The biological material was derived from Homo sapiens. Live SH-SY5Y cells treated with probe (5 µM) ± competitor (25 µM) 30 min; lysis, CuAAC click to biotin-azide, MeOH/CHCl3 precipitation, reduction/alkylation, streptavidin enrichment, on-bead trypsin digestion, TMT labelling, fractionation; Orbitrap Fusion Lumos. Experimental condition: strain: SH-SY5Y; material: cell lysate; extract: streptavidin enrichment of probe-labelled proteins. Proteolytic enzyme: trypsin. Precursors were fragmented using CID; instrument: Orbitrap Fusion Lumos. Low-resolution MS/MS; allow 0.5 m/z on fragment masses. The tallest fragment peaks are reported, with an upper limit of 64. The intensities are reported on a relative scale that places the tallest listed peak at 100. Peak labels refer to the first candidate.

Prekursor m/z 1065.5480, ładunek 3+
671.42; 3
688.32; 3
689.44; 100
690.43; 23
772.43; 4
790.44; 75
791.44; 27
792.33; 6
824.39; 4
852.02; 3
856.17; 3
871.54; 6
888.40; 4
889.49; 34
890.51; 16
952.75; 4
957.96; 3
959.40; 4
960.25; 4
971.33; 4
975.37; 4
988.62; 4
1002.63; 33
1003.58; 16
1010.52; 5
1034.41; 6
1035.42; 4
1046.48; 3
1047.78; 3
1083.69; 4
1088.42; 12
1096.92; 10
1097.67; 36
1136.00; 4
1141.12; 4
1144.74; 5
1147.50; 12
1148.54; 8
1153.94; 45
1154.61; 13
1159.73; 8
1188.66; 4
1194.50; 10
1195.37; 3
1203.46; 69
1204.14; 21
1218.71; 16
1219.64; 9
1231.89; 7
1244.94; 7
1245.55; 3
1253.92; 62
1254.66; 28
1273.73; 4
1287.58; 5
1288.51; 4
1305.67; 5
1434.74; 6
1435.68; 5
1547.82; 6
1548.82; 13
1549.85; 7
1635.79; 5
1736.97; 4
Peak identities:
689.44	y(4)
790.44	y(5)
889.49	y(6)
1002.63	y(7)
1273.73	y(10)
1034.41	b(10)
1147.50	b(11)
1218.71	b(12)
1305.67	b(13)
1434.74	b(14)
1547.82	b(15)
1096.92	b(21) 2+
1153.94	b(22) 2+
1203.46	b(23) 2+
1253.92	b(24) 2+
671.42	y(4)-H2O
772.43	y(5)-H2O
1083.69	y(8)-H2O
1287.58	b(13)-H2O
1088.42	b(21)-H2O 2+ or b(21)-NH3 2+
1194.50	b(23)-H2O 2+ or b(23)-NH3 2+
690.43	y(4) M+1
791.44	y(5) M+1
890.51	y(6) M+1
1003.58	y(7) M+1
1035.42	b(10) M+1
1148.54	b(11) M+1
1219.64	b(12) M+1
1288.51	b(13)-H2O M+1
1435.68	b(14) M+1
Potential peptides:
  ILGQEGDASYLASEISTWDGVIVTPSEK(tmt) (confidence 90%)
Formula: C139[13C]4H225N32[15N]O49
Error: -0.4 ppm
Bond coverage: 11 of 27
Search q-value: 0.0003
Source protein: Interleukin enhancer-binding factor 2 (ILF2, Q12905)
Taxon: Homo sapiens
Measured neutral mass: 3193.622 Da
Order not shown by the fragments: I1-Y10, S16-W18, D19-V21, P25-K28